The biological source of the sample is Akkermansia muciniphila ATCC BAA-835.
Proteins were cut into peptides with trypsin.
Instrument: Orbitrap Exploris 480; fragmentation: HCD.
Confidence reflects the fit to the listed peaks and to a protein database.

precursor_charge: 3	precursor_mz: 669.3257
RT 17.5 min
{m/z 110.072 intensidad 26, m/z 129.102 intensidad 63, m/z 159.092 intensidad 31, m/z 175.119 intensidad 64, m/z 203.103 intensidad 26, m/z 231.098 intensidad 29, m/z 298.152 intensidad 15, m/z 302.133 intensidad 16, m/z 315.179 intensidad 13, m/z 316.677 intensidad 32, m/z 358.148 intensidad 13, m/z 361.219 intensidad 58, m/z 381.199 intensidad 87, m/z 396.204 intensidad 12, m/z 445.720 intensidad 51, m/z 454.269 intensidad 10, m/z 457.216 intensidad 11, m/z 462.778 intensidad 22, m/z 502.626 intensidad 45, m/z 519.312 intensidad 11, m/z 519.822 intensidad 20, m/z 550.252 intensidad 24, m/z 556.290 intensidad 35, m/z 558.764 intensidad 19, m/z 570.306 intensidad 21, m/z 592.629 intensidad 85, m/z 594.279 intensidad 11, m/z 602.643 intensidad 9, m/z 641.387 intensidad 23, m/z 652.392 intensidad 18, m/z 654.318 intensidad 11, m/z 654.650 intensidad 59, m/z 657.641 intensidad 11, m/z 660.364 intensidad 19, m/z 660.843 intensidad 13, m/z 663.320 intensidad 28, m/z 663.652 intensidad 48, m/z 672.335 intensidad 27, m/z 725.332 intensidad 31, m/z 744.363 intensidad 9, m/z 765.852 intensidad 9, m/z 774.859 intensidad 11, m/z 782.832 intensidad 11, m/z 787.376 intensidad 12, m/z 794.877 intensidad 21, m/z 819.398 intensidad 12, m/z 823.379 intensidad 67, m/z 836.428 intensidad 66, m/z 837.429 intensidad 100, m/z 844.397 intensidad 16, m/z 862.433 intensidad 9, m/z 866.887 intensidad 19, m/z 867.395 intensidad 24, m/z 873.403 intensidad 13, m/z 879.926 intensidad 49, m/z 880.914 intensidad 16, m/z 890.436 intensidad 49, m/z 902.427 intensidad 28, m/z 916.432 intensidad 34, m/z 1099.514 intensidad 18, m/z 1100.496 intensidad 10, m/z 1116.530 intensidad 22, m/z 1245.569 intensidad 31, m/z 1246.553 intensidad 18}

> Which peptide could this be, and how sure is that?
  TEAVRDFAPEEERDSVR: 0.99

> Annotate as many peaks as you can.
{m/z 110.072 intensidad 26 none, m/z 129.102 intensidad 63 none, m/z 159.092 intensidad 31 none, m/z 175.119 intensidad 64 y1, m/z 203.103 intensidad 26 a2, m/z 231.098 intensidad 29 b2, m/z 298.152 intensidad 15 none, m/z 302.133 intensidad 16 b3, m/z 315.179 intensidad 13 none, m/z 316.677 intensidad 32 y5 2+, m/z 358.148 intensidad 13 none, m/z 361.219 intensidad 58 y3, m/z 381.199 intensidad 87 y6 2+, m/z 396.204 intensidad 12 none, m/z 445.720 intensidad 51 b8 2+, m/z 454.269 intensidad 10 none, m/z 457.216 intensidad 11 none, m/z 462.778 intensidad 22 none, m/z 502.626 intensidad 45 none, m/z 519.312 intensidad 11 none, m/z 519.822 intensidad 20 none, m/z 550.252 intensidad 24 b10-NH3 2+, m/z 556.290 intensidad 35 none, m/z 558.764 intensidad 19 b10 2+, m/z 570.306 intensidad 21 none, m/z 592.629 intensidad 85 y15 3+, m/z 594.279 intensidad 11 y10 2+, m/z 602.643 intensidad 9 none, m/z 641.387 intensidad 23 none, m/z 652.392 intensidad 18 none, m/z 654.318 intensidad 11 b6-H2O, m/z 654.650 intensidad 59 none, m/z 657.641 intensidad 11 none, m/z 660.364 intensidad 19 none, m/z 660.843 intensidad 13 none, m/z 663.320 intensidad 28 precursor-H2O 3+, m/z 663.652 intensidad 48 precursor-NH3 3+, m/z 672.335 intensidad 27 b6, m/z 725.332 intensidad 31 y12 2+, m/z 744.363 intensidad 9 y6-NH3, m/z 765.852 intensidad 9 b13 2+, m/z 774.859 intensidad 11 none, m/z 782.832 intensidad 11 none, m/z 787.376 intensidad 12 none, m/z 794.877 intensidad 21 y13-NH3 2+, m/z 819.398 intensidad 12 b7, m/z 823.379 intensidad 67 b14 2+, m/z 836.428 intensidad 66 none, m/z 837.429 intensidad 100 none, m/z 844.397 intensidad 16 y14-NH3 2+, m/z 862.433 intensidad 9 none, m/z 866.887 intensidad 19 b15 2+, m/z 867.395 intensidad 24 b15 2+ 13C, m/z 873.403 intensidad 13 b8-NH3, m/z 879.926 intensidad 49 y15-NH3 2+, m/z 880.914 intensidad 16 none, m/z 890.436 intensidad 49 b8, m/z 902.427 intensidad 28 none, m/z 916.432 intensidad 34 b16 2+, m/z 1099.514 intensidad 18 b10-NH3, m/z 1100.496 intensidad 10 none, m/z 1116.530 intensidad 22 b10, m/z 1245.569 intensidad 31 b11, m/z 1246.553 intensidad 18 none}